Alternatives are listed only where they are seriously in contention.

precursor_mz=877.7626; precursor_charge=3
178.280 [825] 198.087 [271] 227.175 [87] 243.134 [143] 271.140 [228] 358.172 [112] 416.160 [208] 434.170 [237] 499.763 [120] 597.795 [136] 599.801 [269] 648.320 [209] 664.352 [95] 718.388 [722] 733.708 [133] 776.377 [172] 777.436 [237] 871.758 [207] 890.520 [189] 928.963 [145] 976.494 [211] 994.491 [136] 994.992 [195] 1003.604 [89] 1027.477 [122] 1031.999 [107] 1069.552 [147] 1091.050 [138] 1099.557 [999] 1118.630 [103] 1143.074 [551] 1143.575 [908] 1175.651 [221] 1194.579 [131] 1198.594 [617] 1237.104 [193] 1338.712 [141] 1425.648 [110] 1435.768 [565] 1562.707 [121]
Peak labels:
y20²⁺	1099.557
y21²⁺ iso1	1143.575
y21²⁺	1143.074
b3-H2O	198.087
b5	434.170
y9	976.494
y6	648.320
b5-H2O	416.160
precursor-H2O³⁺	871.758
y18²⁺ iso1	994.992
y23²⁺	1237.104
y7	776.377
y20-NH3²⁺	1091.050
y18²⁺	994.491
y14	1562.707
y13	1425.648
Top hit: GTGMSPLAQILHDNGYTVQGSDIEK [90%]
Modified residues: none | Chemical formula: C112H179N31O40S | Calculated monoisotopic mass: 2630.2646 Da | Error: +0.5 ppm | Bond coverage: 9 of 24 | Precursor neutral mass: 2630.266 Da | Residues whose order the peaks leave open: G1-T2, G3-M4, P6-L7, A8-L11, D13-Y16, T17-V18, G20-K25
Apparently also in the isolation window: LEIKPSADSGAEPYGDLIIETSSLK/3 at m/z 878.46, with b2 243.134, y6 664.352, y7 777.436, y8 890.520, y9 1003.604, b11 1069.552, y10 1118.630, y11 1175.651, b12 1198.594, y12 1338.712, y13 1435.768

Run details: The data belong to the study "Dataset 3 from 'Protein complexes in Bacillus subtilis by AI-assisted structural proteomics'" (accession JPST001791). Derived from Bacillus subtilis subsp. subtilis str. 168. The sample was digested using trypsin. The measurements were made on Orbitrap Fusion Lumos.